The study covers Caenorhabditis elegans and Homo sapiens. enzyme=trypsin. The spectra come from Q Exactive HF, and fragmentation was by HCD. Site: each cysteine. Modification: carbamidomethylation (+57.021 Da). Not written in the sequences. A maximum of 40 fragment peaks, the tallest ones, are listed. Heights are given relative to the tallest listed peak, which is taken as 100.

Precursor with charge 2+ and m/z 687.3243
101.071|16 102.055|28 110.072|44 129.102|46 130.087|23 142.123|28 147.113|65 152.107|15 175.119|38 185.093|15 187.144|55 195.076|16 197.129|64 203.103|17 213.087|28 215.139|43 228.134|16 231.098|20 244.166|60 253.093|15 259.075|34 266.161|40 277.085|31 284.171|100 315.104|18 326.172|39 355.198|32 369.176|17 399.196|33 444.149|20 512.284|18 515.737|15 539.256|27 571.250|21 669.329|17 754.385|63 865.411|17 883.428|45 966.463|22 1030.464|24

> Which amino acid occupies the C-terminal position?
Lysine, i.e. K.

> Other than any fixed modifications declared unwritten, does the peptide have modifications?
Yes. Modification(s): oxidation on M4.

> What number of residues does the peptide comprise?
A total of 12 residues.

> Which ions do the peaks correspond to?
147.113 is y1 +K, 284.171 is y2 +H, 399.196 is y3 +D, 512.284 is y4 +I, 754.385 is y7 +GGQ, 883.428 is y8 +E, 1030.464 is y9 +M[+15.9949], 515.737 is y9++, 215.139 is b2 +LT, 129.102 is y1-H2O, 130.087 is y1-NH3, 266.161 is y2-H2O, 865.411 is y8-H2O, 966.463 is y9-CH4SO, 571.250 is y10-H2O++, 197.129 is b2-H2O, 326.172 is b3-H2O, 187.144 is a2, 203.103 is TE-CO internal, 213.087 is TE-H2O internal, 231.098 is TE internal, 253.093 is DH internal, 259.075 is EM[+15.9949]-H2O internal, 277.085 is EM[+15.9949] internal, 101.071 is imm. Q, 102.055 is imm. E, 110.072 is imm. H

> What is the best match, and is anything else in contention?
LTEM[+15.9949]EGGQIDHK
Match confidence: 0.99
Lower-ranked matches: none

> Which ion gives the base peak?
m/z 284.171 represents y2, namely the last 2 residues (HK), charge 1+.

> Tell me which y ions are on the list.
y1, y2, y3, y4, y7, y8 and y9.